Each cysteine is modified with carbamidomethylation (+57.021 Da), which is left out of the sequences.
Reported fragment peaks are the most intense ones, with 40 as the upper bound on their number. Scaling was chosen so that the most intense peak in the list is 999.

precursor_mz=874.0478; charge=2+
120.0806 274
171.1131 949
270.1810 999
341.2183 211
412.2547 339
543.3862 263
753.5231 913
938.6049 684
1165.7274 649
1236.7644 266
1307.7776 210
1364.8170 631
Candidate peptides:
#1 VAVLGAAGGIGQPLGLLIK - 90%
Mods: none
Elemental formula: C81H143N21O21
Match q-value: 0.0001
Neutral mass: 1746.081 Da
Residues the ladder does not order: V1-A2, G5-A6, G8-I10, G11-Q12, P13-L14, G15-K19
Annotation:
* 543.3862 = y5
* 753.5231 = y7
* 938.6049 = y9
* 1165.7274 = y12
* 1236.7644 = y13
* 1364.8170 = y15
* 171.1131 = b2
* 270.1810 = b3
* 341.2183 = AVLG internal

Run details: Proteins were cut into peptides with trypsin. Instrument: Q Exactive.